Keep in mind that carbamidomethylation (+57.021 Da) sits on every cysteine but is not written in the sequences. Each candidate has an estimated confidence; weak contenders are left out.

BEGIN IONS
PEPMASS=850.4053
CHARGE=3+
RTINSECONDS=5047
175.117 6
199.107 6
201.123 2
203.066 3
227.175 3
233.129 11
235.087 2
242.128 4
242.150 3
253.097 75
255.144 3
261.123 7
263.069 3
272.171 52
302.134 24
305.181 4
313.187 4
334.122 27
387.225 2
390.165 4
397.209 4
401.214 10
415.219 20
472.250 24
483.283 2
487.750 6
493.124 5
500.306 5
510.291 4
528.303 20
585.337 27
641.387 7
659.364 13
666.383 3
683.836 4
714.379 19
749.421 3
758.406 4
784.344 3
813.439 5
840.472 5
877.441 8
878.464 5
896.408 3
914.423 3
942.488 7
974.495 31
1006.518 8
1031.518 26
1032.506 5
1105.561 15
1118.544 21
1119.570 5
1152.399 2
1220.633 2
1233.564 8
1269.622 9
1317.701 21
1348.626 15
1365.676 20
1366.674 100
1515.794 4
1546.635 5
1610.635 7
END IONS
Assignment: SDVLLLQAVDM[Oxidation]DDSGPYEIAEPR
Probability: 99%
Lower-ranked matches: -
Chemical formula: C109H173N27O41S; Theoretical neutral mass: 2548.2003 Da; Mass error: -2.4 ppm; Bond coverage: 17 of 22; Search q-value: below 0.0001; Neutral mass: 2548.194 Da; Residues whose order the peaks leave open: S1-D2, Q7-A8, V9-D12
Peak labels:
175.117 y1
203.066 b2
227.175 int(LL)
233.129 int(PY-28)
242.150 int(LQ)
255.144 y2-17
261.123 int(PY)
263.069 int(DM[Oxidation])
272.171 y2
302.134 b3
313.187 int(LQA)
387.225 a4
390.165 int(PYE)
397.209 b4-18
401.214 y3
415.219 b4
472.250 y4
487.750 y8^2
493.124 int(DM[Oxidation]DD)
500.306 a5
510.291 b5-18
528.303 b5
585.337 y5
641.387 b6
714.379 y6
840.472 b8
877.441 y7
974.495 y8
1031.518 y9
1118.544 y10
1233.564 y11

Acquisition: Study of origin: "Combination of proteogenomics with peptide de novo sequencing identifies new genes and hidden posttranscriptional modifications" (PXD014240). Biological source: Sordaria macrospora. Conditions of this sample: strain: R19027 (wild type); genotype: wild type; genome: PRJNA391581; material: mycelium; time: 7 days; medium: BMM liquid medium; method: trypsin digestion, pH 8. The proteins underwent trypsin digestion.